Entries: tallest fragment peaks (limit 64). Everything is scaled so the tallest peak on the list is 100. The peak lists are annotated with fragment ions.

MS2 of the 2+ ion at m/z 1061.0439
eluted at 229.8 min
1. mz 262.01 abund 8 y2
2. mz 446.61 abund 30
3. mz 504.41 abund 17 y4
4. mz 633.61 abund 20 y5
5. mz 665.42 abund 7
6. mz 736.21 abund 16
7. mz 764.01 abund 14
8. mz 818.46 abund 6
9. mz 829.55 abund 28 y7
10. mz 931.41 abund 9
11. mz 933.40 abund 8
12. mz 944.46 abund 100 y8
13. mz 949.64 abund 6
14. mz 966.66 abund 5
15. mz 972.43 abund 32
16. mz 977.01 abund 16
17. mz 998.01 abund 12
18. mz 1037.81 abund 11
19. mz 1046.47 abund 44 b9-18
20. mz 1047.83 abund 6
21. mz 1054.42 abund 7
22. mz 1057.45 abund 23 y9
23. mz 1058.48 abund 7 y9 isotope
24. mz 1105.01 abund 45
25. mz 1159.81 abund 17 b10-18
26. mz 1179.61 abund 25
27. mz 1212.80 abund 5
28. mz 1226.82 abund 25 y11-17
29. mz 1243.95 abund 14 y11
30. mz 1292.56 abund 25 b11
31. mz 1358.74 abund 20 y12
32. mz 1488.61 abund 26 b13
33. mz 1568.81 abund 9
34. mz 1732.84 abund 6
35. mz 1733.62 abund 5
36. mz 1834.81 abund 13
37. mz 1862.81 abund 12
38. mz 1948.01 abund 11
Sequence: EFFLLIDSVIDPVEELSR
Probability correct: 99%
Mods: none
Chemical formula: C98H153N21O31
Backbone bonds with an ion: 8 of 17
Protein: Phosphate transport regulator (dsmv_0097, S7TXM5)
Protein's organism: Desulfococcus multivorans
Stretches of unproven order: E1-I6, S8-V9, P12-V13, E15-L16, S17-R18

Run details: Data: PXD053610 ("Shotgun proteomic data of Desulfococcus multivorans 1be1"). Organism: Desulfococcus multivorans DSM 2059. Recorded for this sample: strain: 1be1 (DSM 2059); material: cells; extract: whole-cell lysate, tryptic digest (soluble proteins, shotgun). Digested with trypsin. Instrument: Bruker Daltonics amaZon series. Expect fragment mass errors of up to 0.5 m/z.